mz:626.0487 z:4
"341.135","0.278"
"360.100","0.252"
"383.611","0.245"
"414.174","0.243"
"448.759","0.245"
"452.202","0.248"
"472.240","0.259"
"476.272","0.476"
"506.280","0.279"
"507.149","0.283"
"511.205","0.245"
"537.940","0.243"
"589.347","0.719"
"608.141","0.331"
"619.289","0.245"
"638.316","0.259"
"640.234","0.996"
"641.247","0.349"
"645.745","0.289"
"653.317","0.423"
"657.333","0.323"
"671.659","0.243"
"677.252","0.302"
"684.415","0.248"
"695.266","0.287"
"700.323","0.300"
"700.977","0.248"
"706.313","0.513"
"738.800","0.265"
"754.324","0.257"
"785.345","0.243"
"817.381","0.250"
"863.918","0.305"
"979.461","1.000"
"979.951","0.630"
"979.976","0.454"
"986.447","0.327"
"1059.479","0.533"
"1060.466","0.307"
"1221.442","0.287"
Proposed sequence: TLGLC[Carbamidomethyl]TEDEDLKDDGHIITLDK (very likely)
Modifications: carbamidomethylation on C5
Monoisotopic mass: 2500.2003 Da
Precursor mass error: -13.8 ppm
Bonds covered: 8 of 21
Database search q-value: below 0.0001
Precursor neutral mass: 2500.166 Da
What each peak is: 448.759 is y8^2; 476.272 is y4; 506.280 is y9^2; 537.940 is y14^3; 589.347 is y5; 619.289 is y16^3; 684.415 is y6-H2O; 706.313 is y18^3; 863.918 is y15^2

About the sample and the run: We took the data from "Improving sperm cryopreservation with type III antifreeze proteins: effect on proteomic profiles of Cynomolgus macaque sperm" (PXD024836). Sample details: organism: Macaca fascicularis; material: sperm. The sample was digested using trypsin. What were the spectra measured on? timsTOF Pro.